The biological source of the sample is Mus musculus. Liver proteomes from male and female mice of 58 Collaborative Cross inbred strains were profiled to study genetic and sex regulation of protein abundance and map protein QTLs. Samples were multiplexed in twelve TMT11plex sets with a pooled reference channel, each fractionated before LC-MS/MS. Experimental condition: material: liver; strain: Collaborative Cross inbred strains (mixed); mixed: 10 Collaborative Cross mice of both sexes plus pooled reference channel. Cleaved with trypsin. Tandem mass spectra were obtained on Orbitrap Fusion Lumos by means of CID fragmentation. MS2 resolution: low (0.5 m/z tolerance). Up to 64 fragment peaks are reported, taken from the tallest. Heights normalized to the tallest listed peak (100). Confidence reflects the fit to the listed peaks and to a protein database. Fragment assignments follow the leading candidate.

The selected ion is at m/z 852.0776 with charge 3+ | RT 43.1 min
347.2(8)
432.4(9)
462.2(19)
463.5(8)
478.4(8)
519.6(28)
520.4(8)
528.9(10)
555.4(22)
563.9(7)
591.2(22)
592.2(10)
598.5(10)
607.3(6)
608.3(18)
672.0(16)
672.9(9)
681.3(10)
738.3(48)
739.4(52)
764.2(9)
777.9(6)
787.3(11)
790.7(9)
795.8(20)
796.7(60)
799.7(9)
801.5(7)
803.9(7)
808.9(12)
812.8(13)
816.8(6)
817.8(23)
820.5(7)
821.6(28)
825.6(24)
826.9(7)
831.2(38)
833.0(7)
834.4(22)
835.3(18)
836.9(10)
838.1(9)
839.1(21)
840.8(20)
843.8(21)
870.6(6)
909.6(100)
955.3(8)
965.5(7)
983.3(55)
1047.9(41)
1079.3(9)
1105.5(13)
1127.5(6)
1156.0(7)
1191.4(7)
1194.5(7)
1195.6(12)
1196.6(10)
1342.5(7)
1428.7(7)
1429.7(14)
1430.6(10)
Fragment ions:
m/z 347.2: y3
m/z 462.2: y4
m/z 591.2: y5
m/z 738.3: y6
m/z 1079.3: y9
m/z 1194.5: y10
m/z 1428.7: y12
m/z 608.3: b4
m/z 563.9: b9^2
m/z 607.3: b10^2
m/z 681.3: b11^2
m/z 795.8: b13^2
m/z 834.4: y7-NH3
m/z 1195.6: b10-H2O
m/z 1342.5: b11-H2O
m/z 592.2: y5+i
m/z 1196.6: b10-H2O+i
Leading candidate: (tmt)-HAGISC(cam)VTASM(ox)DDILFEDTAR, 0.99
Elemental formula: C104[13C]4H173N28[15N]O38S2
Monoisotopic mass: 2553.2042 Da
Intensity explained: 22%
Bond coverage: 10 of 20
Taxon: Mus musculus
Measured neutral mass: 2553.211 Da